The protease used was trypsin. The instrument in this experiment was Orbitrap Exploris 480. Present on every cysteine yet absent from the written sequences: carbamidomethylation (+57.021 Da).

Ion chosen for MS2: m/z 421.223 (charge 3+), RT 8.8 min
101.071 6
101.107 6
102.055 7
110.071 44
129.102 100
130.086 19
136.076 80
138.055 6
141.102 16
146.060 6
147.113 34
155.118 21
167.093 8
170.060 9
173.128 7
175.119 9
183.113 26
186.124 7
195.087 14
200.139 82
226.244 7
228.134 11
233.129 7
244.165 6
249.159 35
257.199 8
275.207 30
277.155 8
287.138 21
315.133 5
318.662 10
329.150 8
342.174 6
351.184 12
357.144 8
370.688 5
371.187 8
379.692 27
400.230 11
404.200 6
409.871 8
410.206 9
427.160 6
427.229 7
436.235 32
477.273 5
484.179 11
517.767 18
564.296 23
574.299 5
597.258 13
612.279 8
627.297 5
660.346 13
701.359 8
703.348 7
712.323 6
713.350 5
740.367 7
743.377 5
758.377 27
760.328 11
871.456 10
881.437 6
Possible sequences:
* NLYLGHSSDKK, confident, 99%
Share of listed intensity explained: 67%
Order not fixed by the main ion series: N1-L2, S8-D9
Fragment matches: 101.107 [imm(K)], 110.071 [imm(H)], 129.102 [y_1-H2O], 130.086 [y_1-NH3], 136.076 [imm(Y)], 147.113 [y_1], 167.093 [internal-GH-CO], 195.087 [internal-GH], 200.139 [a_2], 228.134 [b_2], 249.159 [internal-LY-CO], 257.199 [y_2-H2O], 275.207 [y_2], 277.155 [internal-LY], 342.174 [y_6-H2O(2+)], 351.184 [y_6(2+)], 370.688 [y_7-H2O(2+)], 379.692 [y_7(2+)], 427.160 [internal-HSSD], 427.229 [y_8-H2O(2+)], 436.235 [y_8(2+)], 477.273 [y_4], 517.767 [y_9(2+)], 564.296 [y_5], 701.359 [y_6], 740.367 [y_7-H2O], 758.377 [y_7], 871.456 [y_8]